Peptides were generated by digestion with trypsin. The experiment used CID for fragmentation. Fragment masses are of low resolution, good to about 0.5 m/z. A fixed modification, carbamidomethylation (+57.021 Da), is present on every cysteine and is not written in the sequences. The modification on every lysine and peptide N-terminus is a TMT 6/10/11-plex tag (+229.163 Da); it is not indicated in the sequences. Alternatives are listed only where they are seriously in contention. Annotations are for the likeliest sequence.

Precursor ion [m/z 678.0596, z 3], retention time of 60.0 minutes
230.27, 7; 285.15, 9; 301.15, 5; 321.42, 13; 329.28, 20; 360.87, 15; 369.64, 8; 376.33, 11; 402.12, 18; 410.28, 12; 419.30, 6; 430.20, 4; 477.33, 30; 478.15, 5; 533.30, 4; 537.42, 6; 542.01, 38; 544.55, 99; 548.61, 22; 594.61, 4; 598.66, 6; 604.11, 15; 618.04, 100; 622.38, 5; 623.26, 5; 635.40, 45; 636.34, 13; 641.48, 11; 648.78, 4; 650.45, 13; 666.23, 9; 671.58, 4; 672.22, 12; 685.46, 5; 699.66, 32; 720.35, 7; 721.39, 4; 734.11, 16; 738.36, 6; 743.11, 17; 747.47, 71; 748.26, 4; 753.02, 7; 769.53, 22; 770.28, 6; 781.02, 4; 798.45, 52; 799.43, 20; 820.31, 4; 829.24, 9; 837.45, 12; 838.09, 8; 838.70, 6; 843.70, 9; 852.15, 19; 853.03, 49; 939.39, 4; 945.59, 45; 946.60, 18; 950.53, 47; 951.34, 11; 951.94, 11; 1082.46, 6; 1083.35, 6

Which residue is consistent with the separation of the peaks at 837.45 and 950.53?
A difference of 113.08 is observed; it matches leucine or isoleucine (L/I), residue mass 113.08.

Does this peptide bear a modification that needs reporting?
No, none to report.

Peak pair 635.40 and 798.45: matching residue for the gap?
The difference is 163.05, which corresponds to tyrosine (Y), residue mass 163.06.

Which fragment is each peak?
y1 +K	376.33
y2 +T	477.33
y4 +SA	635.40
y5 +Y	798.45
y6 +F	945.59
y7 +H	1082.46
y7(2+)	542.01
b1 +V	329.28
b5	738.36
b6 +V	837.45
b7 +I	950.53
b8(2+) +H	544.55
b9(2+) +F	618.04
b10(2+) +Y	699.66
b11(2+) +S	743.11
b13(2+) +AT	829.24
y13-H2O(2+)	843.70
b5-H2O	720.35
b11-H2O(2+)	734.11
b12-H2O(2+)	769.53
a1	301.15
prec-H2O(3+)	672.22
y2+i	478.15
y4+i	636.34
y5+i	799.43
y6+i	946.60
b7+i	951.34

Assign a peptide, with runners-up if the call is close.
VPPQSVIHFYSATK (confident)